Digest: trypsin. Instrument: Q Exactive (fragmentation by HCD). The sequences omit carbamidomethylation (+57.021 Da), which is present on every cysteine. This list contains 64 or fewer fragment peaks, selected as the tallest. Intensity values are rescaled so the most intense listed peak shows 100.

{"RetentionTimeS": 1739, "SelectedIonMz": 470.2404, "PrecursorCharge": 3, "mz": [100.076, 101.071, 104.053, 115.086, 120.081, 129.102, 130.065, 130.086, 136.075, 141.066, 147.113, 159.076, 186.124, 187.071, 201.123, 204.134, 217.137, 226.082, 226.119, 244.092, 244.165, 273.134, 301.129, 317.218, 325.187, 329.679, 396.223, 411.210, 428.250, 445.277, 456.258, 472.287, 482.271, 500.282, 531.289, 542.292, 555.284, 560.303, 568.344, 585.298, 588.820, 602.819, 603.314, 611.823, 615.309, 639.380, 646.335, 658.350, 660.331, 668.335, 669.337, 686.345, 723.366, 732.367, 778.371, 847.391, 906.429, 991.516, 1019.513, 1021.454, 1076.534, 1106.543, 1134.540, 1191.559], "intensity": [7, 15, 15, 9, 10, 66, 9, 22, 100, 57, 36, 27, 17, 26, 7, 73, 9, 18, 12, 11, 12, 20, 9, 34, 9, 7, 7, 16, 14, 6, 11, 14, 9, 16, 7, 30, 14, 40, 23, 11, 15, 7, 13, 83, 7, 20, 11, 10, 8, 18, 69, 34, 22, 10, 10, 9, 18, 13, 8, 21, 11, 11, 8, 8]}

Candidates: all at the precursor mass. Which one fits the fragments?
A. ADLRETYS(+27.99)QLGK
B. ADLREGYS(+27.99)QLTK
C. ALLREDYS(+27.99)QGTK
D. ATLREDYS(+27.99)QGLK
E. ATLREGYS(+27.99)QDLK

The answer is ADLRETYS(+27.99)QLGK, option A.

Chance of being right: 0.90
Explained peaks: 147.113 (y1), 204.134 (y2), 317.218 (y3), 445.277 (y4), 560.303 (y5), 723.366 (y6), 555.284 (y9^2+), 611.823 (y10^2+), 669.337 (y11^2+), 187.071 (b2), 456.258 (b4), 585.298 (b5), 686.345 (b6), 129.102 (y1-H2O), 130.086 (y1-NH3), 186.124 (y2-H2O), 428.250 (y4-NH3), 542.292 (y5-H2O), 602.819 (y10-H2O^2+), 603.314 (y10-NH3^2+), 660.331 (y11-H2O^2+), 668.335 (b6-H2O), 159.076 (a2), 658.350 (a6), 226.082 (internal S(+27.99)Q-H2O), 244.092 (internal S(+27.99)Q), 500.282 (internal LRET), 101.071 (Q immonium), 136.075 (Y immonium)